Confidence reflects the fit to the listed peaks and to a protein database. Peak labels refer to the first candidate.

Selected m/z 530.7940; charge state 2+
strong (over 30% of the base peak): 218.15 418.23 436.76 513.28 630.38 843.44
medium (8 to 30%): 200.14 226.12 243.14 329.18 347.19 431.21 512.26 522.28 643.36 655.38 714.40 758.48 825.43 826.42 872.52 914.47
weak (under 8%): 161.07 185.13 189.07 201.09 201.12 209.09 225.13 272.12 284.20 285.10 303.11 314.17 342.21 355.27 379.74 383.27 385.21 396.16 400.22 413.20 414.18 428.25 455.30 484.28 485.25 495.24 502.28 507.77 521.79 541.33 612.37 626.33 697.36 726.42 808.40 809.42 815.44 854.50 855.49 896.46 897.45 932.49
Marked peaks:
161.07  a2
185.13  internal LA
189.07  b2
200.14  y2-H2O
201.09  internal AE
201.12  y2-NH3
218.15  y2
243.14  internal NK
272.12  internal AEA
284.20  internal VLA
285.10  b3-H2O
303.11  b3
314.17  internal LAE
329.18  y3-H2O
342.21  internal NKV
347.19  y3
379.74  y7++
385.21  internal LAEA
400.22  y4-H2O
413.20  b4-H2O
414.18  b4-NH3
418.23  y4
428.25  y8-NH3++
431.21  b4
436.76  y8++
455.30  internal NKVL
502.28  y9++
512.26  b5-H2O
521.79  parent-H2O++
522.28  parent-NH3++
612.37  y6-H2O
626.33  b6-NH3
630.38  y6
643.36  b6
697.36  b7-NH3
714.40  b7
758.48  y7
815.44  a8
825.43  b8-H2O
826.42  b8-NH3
843.44  b8
855.49  y8-NH3
872.52  y8
896.46  b9-H2O
897.45  b9-NH3
914.47  b9
Leading candidate: GMNKVLAEAK (confidence 0.99)
PTMs: none | Chemical formula: C45H81N13O14S | Monoisotopic mass: 1059.5747 Da | Precursor error: -1.1 ppm | Share of listed intensity explained: 89% | Bonds covered: 8 of 9 | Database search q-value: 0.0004 | Neutral mass: 1059.573 Da

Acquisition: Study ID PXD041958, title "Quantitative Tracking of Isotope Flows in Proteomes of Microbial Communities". Sample details: organism: acid mine drainage microbial community; material: biofilm; time: time point 0; setting: laboratory bioreactor, 40 °C, aerobic. Peptides were produced with trypsin as the protease. Measured on LTQ Orbitrap Velos (CID).